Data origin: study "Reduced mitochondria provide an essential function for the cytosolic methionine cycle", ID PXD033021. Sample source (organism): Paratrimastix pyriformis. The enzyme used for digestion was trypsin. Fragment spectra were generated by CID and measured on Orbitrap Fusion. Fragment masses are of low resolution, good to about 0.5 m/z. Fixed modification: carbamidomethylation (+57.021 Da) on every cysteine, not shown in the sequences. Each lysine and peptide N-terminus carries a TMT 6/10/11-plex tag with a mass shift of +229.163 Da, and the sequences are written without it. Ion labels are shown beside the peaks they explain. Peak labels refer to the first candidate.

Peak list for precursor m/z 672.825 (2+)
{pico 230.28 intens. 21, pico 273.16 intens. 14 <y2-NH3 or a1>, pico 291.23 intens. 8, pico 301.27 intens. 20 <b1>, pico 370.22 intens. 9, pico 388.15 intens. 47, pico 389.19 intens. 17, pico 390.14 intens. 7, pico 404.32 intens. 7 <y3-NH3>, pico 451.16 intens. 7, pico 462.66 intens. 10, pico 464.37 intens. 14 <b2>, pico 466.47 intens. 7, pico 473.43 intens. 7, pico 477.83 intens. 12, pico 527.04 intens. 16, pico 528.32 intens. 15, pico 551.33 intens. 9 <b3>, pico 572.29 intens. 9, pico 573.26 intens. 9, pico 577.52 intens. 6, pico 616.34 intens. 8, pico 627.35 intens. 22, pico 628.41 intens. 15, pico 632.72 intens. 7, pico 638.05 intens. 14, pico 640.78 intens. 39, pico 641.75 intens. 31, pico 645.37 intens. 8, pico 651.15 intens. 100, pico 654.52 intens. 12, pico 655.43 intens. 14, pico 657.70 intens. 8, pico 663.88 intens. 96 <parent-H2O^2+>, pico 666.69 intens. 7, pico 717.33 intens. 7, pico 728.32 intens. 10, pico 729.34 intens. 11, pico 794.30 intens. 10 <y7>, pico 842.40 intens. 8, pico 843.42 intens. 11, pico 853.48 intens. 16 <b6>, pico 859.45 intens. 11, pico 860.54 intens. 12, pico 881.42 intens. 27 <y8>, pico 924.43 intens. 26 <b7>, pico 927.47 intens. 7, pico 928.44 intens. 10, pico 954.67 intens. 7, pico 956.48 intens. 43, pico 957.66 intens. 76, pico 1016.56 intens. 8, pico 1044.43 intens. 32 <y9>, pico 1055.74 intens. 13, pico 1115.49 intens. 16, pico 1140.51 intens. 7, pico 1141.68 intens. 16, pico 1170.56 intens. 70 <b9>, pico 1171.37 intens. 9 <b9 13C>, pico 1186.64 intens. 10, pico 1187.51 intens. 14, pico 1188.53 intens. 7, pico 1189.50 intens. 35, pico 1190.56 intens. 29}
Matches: {"AYSSTNAMDR": "99%"}
PTMs: only the fixed ones | Calculated mass: 1343.6343 Da | Bonds covered: 6 of 9 | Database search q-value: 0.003 | Source protein: isoleucine--tRNA ligase (PAPYR_809, A0ABQ8UWE3) | Neutral mass: 1343.635 Da | Specificity: one end was not made by the enzyme